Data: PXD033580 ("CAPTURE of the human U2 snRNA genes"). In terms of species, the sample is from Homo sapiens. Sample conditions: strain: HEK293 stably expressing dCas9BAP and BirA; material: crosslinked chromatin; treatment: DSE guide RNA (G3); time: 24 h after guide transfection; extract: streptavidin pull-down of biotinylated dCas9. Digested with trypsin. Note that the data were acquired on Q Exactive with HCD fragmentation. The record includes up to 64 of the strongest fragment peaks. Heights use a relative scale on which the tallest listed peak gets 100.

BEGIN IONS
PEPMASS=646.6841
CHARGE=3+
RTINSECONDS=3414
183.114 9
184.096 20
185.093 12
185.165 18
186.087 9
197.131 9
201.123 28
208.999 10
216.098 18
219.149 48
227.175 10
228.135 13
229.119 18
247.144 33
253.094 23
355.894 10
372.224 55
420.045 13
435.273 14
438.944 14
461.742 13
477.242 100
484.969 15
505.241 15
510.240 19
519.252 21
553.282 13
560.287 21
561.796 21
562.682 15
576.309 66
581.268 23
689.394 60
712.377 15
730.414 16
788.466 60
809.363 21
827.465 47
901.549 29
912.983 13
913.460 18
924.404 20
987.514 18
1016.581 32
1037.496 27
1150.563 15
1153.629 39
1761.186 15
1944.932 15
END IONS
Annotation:
477.242  y5
576.309  y6
689.394  y7
788.466  y8
901.549  y9
1016.581  y10
1153.629  y11
912.983  y16++
229.119  b2
461.742  b7++
1037.496  b8
519.252  b8++
1150.563  b9
510.240  b8-H2O++
201.123  a2
216.098  internal SQ
253.094  internal HD
Putative peptide: LDK(succ)SQIHDIVLVGGSTR, 0.80
Observed mass: 1937.030 Da